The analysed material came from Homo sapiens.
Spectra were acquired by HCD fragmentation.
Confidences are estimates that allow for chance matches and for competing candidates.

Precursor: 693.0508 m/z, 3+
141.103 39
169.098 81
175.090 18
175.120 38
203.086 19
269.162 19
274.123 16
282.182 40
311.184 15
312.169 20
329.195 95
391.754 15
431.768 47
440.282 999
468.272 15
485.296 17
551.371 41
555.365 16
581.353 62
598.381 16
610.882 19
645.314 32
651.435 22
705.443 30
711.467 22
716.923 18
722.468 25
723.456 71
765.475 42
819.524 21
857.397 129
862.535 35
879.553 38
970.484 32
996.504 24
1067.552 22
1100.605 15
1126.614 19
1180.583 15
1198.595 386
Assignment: MAATNRPDIIDPAILRPGR (very strong, 99%)
Modifications: none | Monoisotopic mass: 2076.1262 Da | Error: +2.1 ppm | Taxon: Homo sapiens | Order not shown by the fragments: M1-A2, T4-R6, P7-D8, I10-D11, P17-G18
Interpreted peaks:
mz,ion
141.103,internal PA-CO
169.098,internal PA
175.090,a2
175.120,y1
203.086,b2
274.123,b3
282.182,internal PAI
311.184,y3-H2O
312.169,y3-NH3
329.195,y3
391.754,y7²⁺
431.768,y8-NH3²⁺
440.282,y8²⁺
468.272,y4-NH3
485.296,y4
551.371,internal PAILR
581.353,y5-NH3
598.381,y5
610.882,y11²⁺
645.314,b6
711.467,y6
716.923,y13²⁺
765.475,y7-NH3
857.397,b8
862.535,y8-NH3
879.553,y8
970.484,b9
1180.583,b11-H2O
1198.595,b11